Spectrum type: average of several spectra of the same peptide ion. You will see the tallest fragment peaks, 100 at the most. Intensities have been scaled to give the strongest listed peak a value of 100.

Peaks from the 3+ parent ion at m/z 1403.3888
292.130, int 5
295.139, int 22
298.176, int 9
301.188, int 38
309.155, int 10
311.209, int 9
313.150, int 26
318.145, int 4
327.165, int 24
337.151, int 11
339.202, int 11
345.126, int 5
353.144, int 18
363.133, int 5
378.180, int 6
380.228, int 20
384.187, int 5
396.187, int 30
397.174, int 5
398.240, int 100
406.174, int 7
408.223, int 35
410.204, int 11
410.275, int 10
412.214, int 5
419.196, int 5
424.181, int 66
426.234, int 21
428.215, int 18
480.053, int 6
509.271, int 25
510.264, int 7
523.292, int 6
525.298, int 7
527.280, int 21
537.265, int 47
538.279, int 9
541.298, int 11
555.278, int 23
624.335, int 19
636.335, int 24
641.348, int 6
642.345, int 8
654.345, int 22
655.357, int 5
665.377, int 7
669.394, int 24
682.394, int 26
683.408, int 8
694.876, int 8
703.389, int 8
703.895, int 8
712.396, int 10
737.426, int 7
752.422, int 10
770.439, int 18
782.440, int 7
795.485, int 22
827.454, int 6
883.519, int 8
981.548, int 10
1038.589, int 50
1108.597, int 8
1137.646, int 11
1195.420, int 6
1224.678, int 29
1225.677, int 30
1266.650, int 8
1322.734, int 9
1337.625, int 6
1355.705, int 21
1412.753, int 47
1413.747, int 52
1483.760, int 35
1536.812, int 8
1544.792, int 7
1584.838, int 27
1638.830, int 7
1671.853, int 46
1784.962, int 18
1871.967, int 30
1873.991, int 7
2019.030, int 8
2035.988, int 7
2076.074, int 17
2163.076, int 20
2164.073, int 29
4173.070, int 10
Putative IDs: {"ESGPALVKPTQTLTLTC(cam)TFSGFSLSTAGMSVGWIRQPPGK": 0.99}
Bond coverage: 25 of 39 | Residues the ladder does not order: E1-L6, P9-Q11, T12-L13, T16-F19, R35-Q36, P38-K40
Fragment annotation:
mz,ion
292.13,int(FSG)
301.19,y3
309.16,int(PTQ-H2O)
313.15,int(SGPA)
318.15,int(MSV)
327.17,int(PTQ)
339.20,int(GPAL)
345.13,int(TC(cam)T-H2O)
353.14,b4-H2O
363.13,int(TC(cam)T)
380.23,y4-H2O
398.24,y4
424.18,b5-H2O
428.22,int(PTQT)
509.27,y5-NH3
527.28,a6
537.27,b6-H2O
541.30,int(PTQTL)
555.28,b6
636.34,b7-H2O
642.35,int(PTQTLT)
654.35,b7
655.36,b7 13C
665.38,y6-NH3
682.39,y6
683.41,y6 13C
703.39,b14-H2O(2+)
703.90,b14-NH3(2+)
712.40,b14(2+)
782.44,b8
795.49,y7
827.45,y16-H2O(2+)
981.55,y8
1038.59,y9
1108.60,b11
1137.65,y10
1224.68,y11
1225.68,y11 13C
1322.73,b13
1355.71,y12
1412.75,y13
1413.75,y13 13C
1483.76,y14
1536.81,b15
1584.84,y15
1671.85,y16
1784.96,y17
1871.97,y18
2019.03,y19
2076.07,y20
2163.08,y21
2164.07,y21 13C

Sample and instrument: Note that fragmentation was by HCD.